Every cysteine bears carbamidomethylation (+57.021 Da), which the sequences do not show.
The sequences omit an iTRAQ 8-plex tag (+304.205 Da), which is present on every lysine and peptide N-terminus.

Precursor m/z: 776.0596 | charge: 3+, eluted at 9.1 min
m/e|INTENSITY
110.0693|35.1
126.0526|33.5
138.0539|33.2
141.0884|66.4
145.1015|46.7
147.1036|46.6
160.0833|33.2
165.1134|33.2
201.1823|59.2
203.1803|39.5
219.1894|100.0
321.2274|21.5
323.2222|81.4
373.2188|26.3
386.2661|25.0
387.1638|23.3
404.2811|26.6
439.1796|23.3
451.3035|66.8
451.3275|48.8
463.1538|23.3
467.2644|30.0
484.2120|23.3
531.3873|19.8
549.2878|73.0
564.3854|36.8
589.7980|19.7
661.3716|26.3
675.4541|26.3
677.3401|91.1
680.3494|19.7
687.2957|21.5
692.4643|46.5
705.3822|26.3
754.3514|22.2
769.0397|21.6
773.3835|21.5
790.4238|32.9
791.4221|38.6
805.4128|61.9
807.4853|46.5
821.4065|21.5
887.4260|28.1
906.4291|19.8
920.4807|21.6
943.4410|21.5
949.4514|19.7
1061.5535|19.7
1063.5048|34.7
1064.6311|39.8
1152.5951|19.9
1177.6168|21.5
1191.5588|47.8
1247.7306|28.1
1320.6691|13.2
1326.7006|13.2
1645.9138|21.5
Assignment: EDQQEEQAGTVDQIK
Match confidence: 0.99
Alternatives: none in contention
Modified residues: only the fixed ones; Error: -14.6 ppm; Bonds covered: 9 of 14; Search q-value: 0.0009; Measured neutral mass: 2325.157 Da
Labelled peaks:
451.3275	y1
692.4643	y3
807.4853	y4
1064.6311	y7
549.2878	b2
677.3401	b3
805.4128	b4
1063.5048	b6
1191.5588	b7

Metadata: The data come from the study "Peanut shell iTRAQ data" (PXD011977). This sample is of Arachis hypogaea origin. The sample: run type: fraction series; material: shell; extract: high-pH reversed-phase peptide fraction; itraq channels: mixed treatment conditions. The peptides come from proteins digested with trypsin. MS used: TripleTOF 5600.